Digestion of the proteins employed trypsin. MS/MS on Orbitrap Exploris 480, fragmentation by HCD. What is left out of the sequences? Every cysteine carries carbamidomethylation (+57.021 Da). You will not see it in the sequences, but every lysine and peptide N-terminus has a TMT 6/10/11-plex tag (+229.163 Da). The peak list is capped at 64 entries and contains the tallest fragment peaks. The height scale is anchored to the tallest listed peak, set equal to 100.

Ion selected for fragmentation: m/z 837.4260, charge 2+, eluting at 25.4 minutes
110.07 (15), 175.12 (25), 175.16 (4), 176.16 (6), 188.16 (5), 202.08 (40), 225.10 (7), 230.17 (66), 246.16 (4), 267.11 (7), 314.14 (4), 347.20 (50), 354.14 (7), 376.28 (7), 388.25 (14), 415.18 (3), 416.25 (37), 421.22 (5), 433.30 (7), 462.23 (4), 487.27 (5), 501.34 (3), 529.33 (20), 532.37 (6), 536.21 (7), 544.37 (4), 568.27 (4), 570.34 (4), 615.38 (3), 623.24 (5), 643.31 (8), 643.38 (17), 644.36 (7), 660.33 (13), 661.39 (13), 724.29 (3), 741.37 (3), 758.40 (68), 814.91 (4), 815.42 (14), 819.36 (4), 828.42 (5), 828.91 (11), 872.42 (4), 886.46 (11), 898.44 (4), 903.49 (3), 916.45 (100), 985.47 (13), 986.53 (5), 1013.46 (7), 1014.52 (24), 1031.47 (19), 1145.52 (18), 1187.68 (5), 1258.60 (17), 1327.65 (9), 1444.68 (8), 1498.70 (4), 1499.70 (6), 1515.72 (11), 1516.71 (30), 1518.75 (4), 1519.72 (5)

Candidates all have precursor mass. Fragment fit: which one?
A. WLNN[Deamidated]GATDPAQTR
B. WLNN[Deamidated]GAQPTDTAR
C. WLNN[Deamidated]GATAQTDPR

Option B, WLNN[Deamidated]GAQPTDTAR.

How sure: 0.99
What each peak is: 175.12 -> y1 | 230.17 -> tag ion | 246.16 -> y2 | 314.14 -> int PTD | 347.20 -> y3 | 388.25 -> a1 | 415.18 -> int PTDT | 416.25 -> b1 | 462.23 -> y4 | 501.34 -> a2 | 529.33 -> b2 | 615.38 -> a3 | 643.31 -> y6-NH3 | 643.38 -> b3 | 660.33 -> y6 | 741.37 -> b4-NH3 | 758.40 -> b4 | 815.42 -> b5 | 828.42 -> precursor-H2O²⁺ | 828.91 -> precursor-NH3²⁺ | 886.46 -> b6 | 898.44 -> y9-H2O | 916.45 -> y9 | 1013.46 -> y10-H2O | 1014.52 -> b7 | 1031.47 -> y10 | 1145.52 -> y11 | 1258.60 -> y12 | 1327.65 -> b10